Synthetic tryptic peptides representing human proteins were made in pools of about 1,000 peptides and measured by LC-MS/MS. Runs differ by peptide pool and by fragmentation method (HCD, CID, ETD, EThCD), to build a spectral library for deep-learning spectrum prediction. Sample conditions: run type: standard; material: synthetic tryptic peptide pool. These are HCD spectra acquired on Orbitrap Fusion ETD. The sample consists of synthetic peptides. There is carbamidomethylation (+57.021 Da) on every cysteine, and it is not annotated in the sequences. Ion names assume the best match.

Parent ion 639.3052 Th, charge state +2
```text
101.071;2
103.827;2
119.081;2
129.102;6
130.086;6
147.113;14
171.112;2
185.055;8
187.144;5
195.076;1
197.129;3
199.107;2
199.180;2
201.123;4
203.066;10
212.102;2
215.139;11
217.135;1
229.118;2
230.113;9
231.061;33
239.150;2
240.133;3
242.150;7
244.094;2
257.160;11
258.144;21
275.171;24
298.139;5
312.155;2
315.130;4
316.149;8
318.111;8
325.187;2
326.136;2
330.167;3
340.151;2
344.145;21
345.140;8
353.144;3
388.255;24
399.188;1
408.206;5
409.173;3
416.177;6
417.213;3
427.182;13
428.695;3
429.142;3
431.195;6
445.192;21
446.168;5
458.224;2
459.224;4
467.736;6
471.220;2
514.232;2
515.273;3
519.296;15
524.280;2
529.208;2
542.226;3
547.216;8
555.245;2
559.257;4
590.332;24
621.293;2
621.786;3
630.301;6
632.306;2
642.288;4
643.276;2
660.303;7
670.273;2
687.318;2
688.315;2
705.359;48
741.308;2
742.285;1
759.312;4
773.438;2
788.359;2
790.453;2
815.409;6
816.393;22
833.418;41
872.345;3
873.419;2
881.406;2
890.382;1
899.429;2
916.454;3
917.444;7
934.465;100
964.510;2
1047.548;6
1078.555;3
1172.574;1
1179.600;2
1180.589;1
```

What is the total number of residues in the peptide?
It contains 11 residues.

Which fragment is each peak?
y1 at 147.113; y2 at 275.171; y3 at 388.255; y4 at 519.296; y5 at 590.332; y6 at 705.359; y7 at 833.418; y7 2+ at 417.213; y8 at 934.465; y8 2+ at 467.736; y9 at 1047.548; y9 2+ at 524.280; b2 at 231.061; b3 at 344.145; b4 at 445.192; b7 at 759.312; y1-H2O at 129.102; y1-NH3 at 130.086; y2-H2O at 257.160; y2-NH3 at 258.144; y7-H2O at 815.409; y7-NH3 at 816.393; y7-H2O 2+ at 408.206; y8-H2O at 916.454; y8-NH3 at 917.444; y8-NH3 2+ at 459.224; y9-H2O 2+ at 515.273; b3-H2O at 326.136; b4-H2O at 427.182; b5-H2O at 555.245; b6-H2O at 670.273; b7-H2O at 741.308; b7-NH3 at 742.285; b8-H2O at 872.345; a2 at 203.066; a3 at 316.149; parent-H2O 2+ at 630.301; int(IT-CO) at 187.144; int(IT-H2O) at 197.129; int(DI-CO) at 201.123; int(TQ-H2O) at 212.102; int(IT) at 215.139; int(DI) at 229.118; int(TQ) at 230.113; int(IQ) at 242.150; int(QD) at 244.094; int(DIT-H2O) at 312.155; int(QDA) at 315.130; int(DAM) at 318.111; int(DIT) at 330.167; int(TQD) at 345.140; int(TQDA) at 416.177; int(DAMI) at 431.195; int(QDAM) at 446.168; int(DITQ) at 458.224; imm Q at 101.071

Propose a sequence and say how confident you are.
DDITQDAMIQK (secure, 99%)

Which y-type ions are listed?
y1, y2, y3, y4, y5, y6, y7, y8 and y9.